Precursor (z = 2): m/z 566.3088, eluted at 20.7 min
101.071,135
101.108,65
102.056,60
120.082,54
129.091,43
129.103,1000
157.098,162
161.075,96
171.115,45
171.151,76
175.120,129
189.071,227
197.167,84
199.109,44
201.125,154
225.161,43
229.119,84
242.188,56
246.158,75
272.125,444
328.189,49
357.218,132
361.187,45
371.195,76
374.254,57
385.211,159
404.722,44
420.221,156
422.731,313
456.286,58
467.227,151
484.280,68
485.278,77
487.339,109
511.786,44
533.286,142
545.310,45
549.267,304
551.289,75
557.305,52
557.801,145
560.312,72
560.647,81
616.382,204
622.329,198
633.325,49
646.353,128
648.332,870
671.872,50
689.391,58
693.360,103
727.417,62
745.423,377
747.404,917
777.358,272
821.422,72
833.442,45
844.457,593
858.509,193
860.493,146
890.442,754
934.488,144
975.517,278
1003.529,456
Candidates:
#1 GVDIVVESTGR	firm, 99%
Calculated monoisotopic mass: 1130.5932 Da
Matched intensity: 47%
Cleavages seen: 7 of 10
Protein: Glyceraldehyde-3-phosphate dehydrogenase (SAMN02745219_00963, A0A1M6DLS5)
Neutral mass: 1130.603 Da
Cleavage: one end was not made by the enzyme
Interpreted peaks:
ion	m/z
immonium E	102.06
a(2)	129.10
b(2)	157.10
y(1)	175.12
DI-CO internal	201.13
DI internal	229.12
b(3)	272.13
VDI internal	328.19
a(4)	357.22
b(4)	385.21
y(4)	420.22
a(5)	456.29
b(5)	484.28
y(5)	549.27
precursor-H2O++	557.31
precursor-NH3++	557.80
y(6)	648.33
y(7)	747.40
y(8)	860.49
y(9)	975.52

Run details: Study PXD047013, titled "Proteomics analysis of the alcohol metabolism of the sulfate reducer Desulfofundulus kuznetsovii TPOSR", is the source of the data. Species of origin: Desulfofundulus sp. TPOSR. Recorded for this sample: strain: TPOSR (DSM 110707); genome: GCF_011393055.1; material: cells; treatment: methanol (20 mM) as electron donor; time: mid-exponential phase. Cleavage enzyme: trypsin. The spectra come from Orbitrap Exploris 480, and fragmentation was by HCD.